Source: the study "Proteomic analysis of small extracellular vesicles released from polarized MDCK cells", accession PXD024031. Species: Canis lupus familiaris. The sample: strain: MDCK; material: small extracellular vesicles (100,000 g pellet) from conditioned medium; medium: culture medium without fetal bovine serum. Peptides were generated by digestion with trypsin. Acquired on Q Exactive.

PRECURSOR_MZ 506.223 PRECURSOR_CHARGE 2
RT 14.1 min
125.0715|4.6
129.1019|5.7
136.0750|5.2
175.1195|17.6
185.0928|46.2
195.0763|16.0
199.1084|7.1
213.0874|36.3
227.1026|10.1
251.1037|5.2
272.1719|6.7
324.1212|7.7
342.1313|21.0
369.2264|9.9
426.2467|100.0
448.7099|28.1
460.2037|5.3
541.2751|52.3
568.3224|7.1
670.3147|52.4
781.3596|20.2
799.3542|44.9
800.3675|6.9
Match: DPEEDGPPR
Reliability: confident
Other contenders: -
Chemical formula: C41H62N12O18; Theoretical neutral mass: 1010.4305 Da; Explained intensity: 88%; Cleavages seen: 8 of 8; Observed mass: 1010.431 Da; Order not fixed by the main ion series: none
Explained peaks:
y1	175.1195
a2	185.0928
b2-H2O	195.0763
internal PE-CO	199.1084
b2	213.0874
internal PE	227.1026
y2	272.1719
b3-H2O	324.1212
b3	342.1313
y3	369.2264
y4	426.2467
y8++	448.7099
y5	541.2751
y6	670.3147
y7	799.3542